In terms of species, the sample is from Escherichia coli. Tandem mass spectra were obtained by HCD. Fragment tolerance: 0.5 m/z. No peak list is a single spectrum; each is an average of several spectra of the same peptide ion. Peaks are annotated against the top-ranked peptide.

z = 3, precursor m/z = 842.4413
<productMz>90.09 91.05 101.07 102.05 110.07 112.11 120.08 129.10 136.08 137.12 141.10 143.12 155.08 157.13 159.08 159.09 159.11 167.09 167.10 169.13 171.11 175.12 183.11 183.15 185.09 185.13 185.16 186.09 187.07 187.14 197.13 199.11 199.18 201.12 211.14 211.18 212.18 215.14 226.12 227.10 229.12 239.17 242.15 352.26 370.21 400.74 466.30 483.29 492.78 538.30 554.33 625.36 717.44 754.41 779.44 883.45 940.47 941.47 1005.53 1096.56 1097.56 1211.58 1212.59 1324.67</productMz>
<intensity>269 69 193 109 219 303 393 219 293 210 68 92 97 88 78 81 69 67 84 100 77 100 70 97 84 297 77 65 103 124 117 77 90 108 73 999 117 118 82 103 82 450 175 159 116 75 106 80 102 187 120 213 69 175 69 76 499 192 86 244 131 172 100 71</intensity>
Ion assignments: b2 = 199.18; a2 = 171.11
Suggested sequence: VVINK[+42.0106]DTTT[+42.0106]IIDGVGEEAAIQGR[+42.0106], toss-up, 40%; alternatively [+42.0106]-VVINKDTTT[+42.0106]IIDGVGEEAAIQGR[+42.0106], long shot, 5%
These differ only in where the modification sits.